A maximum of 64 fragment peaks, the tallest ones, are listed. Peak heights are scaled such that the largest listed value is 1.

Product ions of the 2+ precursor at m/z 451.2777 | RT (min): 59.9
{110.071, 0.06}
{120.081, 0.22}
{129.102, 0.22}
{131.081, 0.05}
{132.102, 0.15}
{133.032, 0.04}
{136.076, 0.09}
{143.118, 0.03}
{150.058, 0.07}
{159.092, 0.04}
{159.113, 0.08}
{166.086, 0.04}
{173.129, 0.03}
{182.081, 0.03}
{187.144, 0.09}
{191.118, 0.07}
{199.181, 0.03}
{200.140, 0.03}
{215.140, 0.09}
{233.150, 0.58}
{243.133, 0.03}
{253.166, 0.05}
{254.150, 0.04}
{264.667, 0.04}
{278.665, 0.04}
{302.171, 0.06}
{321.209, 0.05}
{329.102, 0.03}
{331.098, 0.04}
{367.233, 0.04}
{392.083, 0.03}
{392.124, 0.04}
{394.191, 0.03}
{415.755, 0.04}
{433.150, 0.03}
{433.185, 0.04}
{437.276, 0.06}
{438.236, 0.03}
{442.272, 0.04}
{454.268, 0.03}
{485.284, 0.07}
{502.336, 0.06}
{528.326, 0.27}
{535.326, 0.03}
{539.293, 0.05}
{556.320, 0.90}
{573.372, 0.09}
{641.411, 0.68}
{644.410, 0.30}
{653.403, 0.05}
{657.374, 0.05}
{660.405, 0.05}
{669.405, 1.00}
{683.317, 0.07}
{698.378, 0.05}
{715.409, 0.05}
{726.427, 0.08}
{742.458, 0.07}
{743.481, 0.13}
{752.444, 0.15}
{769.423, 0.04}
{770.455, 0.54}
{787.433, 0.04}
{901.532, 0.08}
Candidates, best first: {"SAVAARITL": 0.75, "none of these": 0.25}
Observed mass: 900.541 Da
Explained peaks: 669.41 -> b7 | 556.32 -> b6 | 641.41 -> a7 | 233.15 -> y2 | 770.46 -> b8 | 644.41 -> y6 | 528.33 -> a6 | 752.44 -> b8-H2O | 132.10 -> y1 | 743.48 -> y7 | 573.37 -> y5 | 215.14 -> y2-H2O | 742.46 -> a8 | 502.34 -> y4 | 131.08 -> a2 | 539.29 -> b6-NH3 | 442.27 -> parent-H2O++ | 278.67 -> b6++

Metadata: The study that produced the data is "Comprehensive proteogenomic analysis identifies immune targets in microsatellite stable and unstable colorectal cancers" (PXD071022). The origin of the sample is Homo sapiens. Sample details: material: primary tumor tissue (colon); clinical group: colorectal adenocarcinoma; extract: HLA class I peptides (W6/32 immunoprecipitation). Keep in mind that nobody digested this sample with a protease before measuring it. Recorded on Orbitrap Ascend.